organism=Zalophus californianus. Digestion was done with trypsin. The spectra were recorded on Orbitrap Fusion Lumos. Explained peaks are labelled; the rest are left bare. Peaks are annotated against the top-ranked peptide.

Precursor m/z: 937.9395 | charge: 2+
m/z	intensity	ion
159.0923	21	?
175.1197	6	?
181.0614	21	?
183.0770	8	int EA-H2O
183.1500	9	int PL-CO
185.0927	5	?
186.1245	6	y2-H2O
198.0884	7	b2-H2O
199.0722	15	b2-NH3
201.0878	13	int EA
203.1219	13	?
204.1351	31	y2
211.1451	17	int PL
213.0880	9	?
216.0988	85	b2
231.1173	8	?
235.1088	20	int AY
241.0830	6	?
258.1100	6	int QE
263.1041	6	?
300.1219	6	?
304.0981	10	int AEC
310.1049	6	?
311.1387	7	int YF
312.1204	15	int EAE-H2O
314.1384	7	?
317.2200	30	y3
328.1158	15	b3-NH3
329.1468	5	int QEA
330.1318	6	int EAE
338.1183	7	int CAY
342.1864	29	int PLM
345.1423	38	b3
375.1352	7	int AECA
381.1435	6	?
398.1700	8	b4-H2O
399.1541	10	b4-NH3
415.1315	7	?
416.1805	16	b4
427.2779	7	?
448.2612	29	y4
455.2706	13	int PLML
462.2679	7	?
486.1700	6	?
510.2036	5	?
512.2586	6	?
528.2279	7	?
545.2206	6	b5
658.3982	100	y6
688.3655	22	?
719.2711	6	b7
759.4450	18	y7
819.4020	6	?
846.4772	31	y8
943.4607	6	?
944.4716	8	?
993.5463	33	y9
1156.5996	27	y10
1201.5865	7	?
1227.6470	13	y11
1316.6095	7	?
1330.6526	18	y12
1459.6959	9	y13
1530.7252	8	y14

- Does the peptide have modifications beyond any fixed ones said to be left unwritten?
  None to report.

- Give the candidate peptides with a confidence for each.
  SQEAECAYFSTPLMLGK
Reliability: confident

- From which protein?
  Malate dehydrogenase (MDH2, A0A6J2ES36), residues 280 to 296; the same sequence is also encoded elsewhere (other genes: 2).